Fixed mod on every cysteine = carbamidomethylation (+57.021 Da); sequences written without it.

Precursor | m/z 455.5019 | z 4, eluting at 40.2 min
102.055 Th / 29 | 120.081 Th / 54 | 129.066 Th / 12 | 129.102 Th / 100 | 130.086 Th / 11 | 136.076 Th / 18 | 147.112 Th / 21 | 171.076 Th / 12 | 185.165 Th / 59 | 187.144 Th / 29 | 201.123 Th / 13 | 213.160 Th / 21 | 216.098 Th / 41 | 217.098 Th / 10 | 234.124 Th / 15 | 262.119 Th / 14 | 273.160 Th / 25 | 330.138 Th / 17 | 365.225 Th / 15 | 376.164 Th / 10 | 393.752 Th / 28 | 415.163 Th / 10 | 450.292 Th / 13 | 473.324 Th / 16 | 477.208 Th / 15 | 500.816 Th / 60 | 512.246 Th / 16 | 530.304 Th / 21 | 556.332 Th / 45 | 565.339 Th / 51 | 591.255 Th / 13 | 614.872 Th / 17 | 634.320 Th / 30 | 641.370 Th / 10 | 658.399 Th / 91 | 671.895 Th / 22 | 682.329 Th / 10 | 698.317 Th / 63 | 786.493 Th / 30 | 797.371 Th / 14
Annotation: y1 147.112; y4 473.324; y6 658.399; y7 786.493; y7^2 393.752; y8^2 450.292; y9^2 500.816; y10^2 565.339; y11^2 614.872; y12^2 671.895; b2 216.098; b3 330.138; b4 477.208; b5 591.255; y1-18 129.102; y1-17 130.086; y6-17 641.370; y10-18^2 556.332; int NF-28 234.124; int NF 262.119; int NNF 376.164; imm E 102.055; imm F 120.081
Leading candidate: TNNFNVETLKGQAVRK
P(correct): 99%
Modifications: none
Calculated monoisotopic mass: 1817.9748 Da
Precursor mass error: +2.0 ppm
Matched intensity: 66%
Bond coverage: 11 of 15
Neutral mass: 1817.978 Da

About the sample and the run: The sample is from Homo sapiens. The sample: method: Q Exactive, LC-MS/MS. Peptides were produced with trypsin as the protease. Peptide fragmentation: HCD.